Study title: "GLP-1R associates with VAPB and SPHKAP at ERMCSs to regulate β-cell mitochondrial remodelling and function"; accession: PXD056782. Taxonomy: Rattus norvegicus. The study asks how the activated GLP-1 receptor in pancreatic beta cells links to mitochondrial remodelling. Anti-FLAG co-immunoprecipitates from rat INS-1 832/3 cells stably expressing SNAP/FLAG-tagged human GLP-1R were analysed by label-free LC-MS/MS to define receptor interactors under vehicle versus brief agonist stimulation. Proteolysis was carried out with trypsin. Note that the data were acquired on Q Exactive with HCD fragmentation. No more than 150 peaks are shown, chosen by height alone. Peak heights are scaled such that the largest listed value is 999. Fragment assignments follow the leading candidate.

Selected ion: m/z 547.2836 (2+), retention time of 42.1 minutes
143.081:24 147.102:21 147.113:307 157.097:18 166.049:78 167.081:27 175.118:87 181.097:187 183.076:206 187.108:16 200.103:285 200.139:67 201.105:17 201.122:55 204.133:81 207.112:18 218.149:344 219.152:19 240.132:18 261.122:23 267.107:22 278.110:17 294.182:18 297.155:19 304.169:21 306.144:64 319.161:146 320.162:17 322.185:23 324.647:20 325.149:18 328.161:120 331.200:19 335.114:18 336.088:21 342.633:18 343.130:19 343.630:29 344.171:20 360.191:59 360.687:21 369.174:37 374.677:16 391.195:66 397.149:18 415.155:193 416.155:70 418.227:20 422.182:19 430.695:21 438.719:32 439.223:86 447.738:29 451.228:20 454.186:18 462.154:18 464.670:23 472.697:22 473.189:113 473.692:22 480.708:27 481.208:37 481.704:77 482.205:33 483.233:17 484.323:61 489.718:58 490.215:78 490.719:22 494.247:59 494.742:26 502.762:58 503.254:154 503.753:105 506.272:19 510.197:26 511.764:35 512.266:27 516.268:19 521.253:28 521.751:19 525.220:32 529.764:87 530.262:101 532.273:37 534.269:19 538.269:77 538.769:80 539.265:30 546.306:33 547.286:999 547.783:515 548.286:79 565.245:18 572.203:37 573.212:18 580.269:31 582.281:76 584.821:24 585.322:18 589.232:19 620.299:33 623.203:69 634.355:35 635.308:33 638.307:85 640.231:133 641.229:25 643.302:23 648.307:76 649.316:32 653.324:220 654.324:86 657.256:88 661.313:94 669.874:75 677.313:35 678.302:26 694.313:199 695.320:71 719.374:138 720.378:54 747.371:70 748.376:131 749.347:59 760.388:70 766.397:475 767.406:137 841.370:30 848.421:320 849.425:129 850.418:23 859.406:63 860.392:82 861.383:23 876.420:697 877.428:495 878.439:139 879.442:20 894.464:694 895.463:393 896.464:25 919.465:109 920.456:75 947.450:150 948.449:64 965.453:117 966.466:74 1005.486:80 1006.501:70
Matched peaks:
147.11,y1 +K
218.15,y2 +A
369.17,y3 +E[+21.9819]
582.28,y5 +NV
653.32,y6 +A
894.46,y8 +QL
447.74,y8(2+)
511.76,y9(2+) +Q
200.10,b2 +AQ
328.16,b3 +Q
876.42,b8
947.45,b9 +A
200.14,y2-18
201.12,y2-17
635.31,y6-18
439.22,y8-17(2+)
1005.49,y9-17
502.76,y9-18(2+)
503.25,y9-17(2+)
183.08,b2-17
848.42,a8
919.47,a9
538.77,precursor-17(2+)
547.29,precursor(2+)
201.11,b2 M+1
219.15,y2 M+1
503.75,y9-17(2+) M+1
512.27,y9(2+) M+1
547.78,precursor(2+) M+1
548.29,precursor(2+) M+2
654.32,y6 M+1
849.43,a8 M+1
877.43,b8 M+1
878.44,b8 M+2
879.44,b8 M+3
895.46,y8 M+1
896.46,y8 M+2
948.45,b9 M+1
Assignment: AQQLANVEAK, carrying a sodium ion in place of a proton (+21.982 Da) at an undetermined site (prob. 90%)
Precursor neutral mass: 1092.553 Da